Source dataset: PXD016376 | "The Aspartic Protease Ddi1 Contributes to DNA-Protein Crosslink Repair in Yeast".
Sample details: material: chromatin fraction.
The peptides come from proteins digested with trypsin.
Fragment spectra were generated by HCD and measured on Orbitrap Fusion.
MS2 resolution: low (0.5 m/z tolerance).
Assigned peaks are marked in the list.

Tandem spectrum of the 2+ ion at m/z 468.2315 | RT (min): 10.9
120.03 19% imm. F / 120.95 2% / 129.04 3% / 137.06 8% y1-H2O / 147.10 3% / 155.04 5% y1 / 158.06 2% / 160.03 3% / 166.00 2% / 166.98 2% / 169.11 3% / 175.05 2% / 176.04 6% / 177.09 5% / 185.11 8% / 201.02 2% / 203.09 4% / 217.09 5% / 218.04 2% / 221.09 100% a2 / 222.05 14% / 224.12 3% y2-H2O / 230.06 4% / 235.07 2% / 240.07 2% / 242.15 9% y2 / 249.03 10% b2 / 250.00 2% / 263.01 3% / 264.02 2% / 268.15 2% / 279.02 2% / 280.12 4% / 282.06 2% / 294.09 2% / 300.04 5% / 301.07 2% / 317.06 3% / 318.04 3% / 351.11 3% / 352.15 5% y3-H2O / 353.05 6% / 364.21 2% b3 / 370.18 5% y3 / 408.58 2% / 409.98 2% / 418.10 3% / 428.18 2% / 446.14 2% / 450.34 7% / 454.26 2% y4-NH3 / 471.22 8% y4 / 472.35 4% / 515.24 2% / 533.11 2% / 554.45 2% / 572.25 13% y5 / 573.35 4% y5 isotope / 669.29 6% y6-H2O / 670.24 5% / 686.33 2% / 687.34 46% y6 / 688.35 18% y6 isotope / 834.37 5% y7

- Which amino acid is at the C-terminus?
  Lysine [K].

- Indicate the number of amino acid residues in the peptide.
  A total of 8 residues.

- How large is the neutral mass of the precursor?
  Neutral mass = 2 × (m/z − 1.00728) = 934.448 Da.

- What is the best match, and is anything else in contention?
  #1 TFDTTQSK(+8.01) (confident)

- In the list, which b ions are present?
  b2 and b3.

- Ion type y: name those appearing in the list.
  y1, y2, y3, y4, y5, y6 and y7.

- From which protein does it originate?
  Hexokinase-1 (HXK1, P04806), residues 104 to 111; number of other genes with the same peptide: 1.